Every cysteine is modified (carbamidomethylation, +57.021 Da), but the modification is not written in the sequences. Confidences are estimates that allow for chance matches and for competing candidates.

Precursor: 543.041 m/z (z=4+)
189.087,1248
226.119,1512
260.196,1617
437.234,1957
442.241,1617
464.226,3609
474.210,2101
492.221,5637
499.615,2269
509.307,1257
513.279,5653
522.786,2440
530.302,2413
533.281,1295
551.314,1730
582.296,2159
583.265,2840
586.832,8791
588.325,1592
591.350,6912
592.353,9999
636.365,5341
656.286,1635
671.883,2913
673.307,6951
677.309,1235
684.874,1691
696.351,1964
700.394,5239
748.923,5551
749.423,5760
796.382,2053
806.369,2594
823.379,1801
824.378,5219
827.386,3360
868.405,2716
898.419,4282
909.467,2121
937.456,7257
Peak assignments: 586.832 = y10^2+, 673.307 = b5, 749.423 = y14^2+ isotope, 513.279 = b4, 748.923 = y14^2+, 636.365 = y11^2+, 700.394 = y13^2+, 898.419 = b8, 827.386 = b7, 671.883 = y12^2+, 499.615 = y14^3+, 551.314 = y9^2+, 656.286 = b5-17, 260.196 = y2, 442.241 = b3, 226.119 = internal-PGA
Candidates:
1. [Carbamyl]-RLEACPGAVAMTPEARRLK [0.99]
Modified residues: carbamylation on the N-terminus
Molecular formula: C90H157N31O27S2
Monoisotopic mass: 2168.1307 Da
Matched intensity: 46%
Bond coverage: 9 of 18
From protein: Cysteine-rich protein 2-binding protein (KAT14, Q9H8E8)

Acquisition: Sample from Homo sapiens. Experimental condition: strain: U2OS; treatment: hydroxyurea; time: 2 h; extract: His10-SUMO-2 conjugate purification (denaturing). Cleaved with trypsin. MS2 fragmentation method: HCD.